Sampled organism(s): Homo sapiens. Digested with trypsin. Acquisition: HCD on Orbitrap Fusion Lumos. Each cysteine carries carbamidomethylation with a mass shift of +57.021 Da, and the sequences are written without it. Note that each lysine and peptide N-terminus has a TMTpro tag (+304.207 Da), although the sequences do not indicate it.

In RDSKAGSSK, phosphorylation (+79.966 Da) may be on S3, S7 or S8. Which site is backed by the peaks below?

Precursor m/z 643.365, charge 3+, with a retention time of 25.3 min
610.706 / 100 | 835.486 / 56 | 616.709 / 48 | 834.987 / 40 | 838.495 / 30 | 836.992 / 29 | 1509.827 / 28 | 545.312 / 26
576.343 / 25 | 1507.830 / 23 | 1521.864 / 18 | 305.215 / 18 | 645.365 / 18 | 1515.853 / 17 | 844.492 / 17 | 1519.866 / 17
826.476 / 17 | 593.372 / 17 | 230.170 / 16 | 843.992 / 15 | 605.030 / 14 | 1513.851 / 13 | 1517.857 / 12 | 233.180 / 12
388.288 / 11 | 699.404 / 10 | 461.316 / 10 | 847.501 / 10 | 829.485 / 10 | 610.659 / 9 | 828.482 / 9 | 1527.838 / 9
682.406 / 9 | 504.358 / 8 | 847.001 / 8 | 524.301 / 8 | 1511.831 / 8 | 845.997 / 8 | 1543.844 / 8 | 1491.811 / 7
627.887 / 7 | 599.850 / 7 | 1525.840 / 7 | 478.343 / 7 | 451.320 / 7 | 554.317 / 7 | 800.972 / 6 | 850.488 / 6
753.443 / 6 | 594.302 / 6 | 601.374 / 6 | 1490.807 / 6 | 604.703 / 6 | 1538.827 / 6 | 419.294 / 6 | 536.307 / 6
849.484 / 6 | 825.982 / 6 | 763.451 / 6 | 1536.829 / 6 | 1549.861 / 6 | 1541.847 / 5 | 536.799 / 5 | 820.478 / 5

S3 is the modified position, so the peptide reads RDS[Phospho]KAGSSK. Putting the modification on S3 matches y6²⁺ at 593.372, y4 at 682.406 and y5 at 753.443; putting it on S7 does not. Ion evidence (y6²⁺ at 593.372, y4 at 682.406 and y5 at 753.443) fits S3, not S8.

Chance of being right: 0.99
Labelled peaks: y1 = 451.320; y4 = 682.406; y5 = 753.443; y6²⁺ = 593.372; b1 = 461.316; b2 = 576.343; y7-H3PO4²⁺ = 627.887; b3-H3PO4 = 645.365; precursor-H3PO4³⁺ = 610.706; cleaved tag = 305.215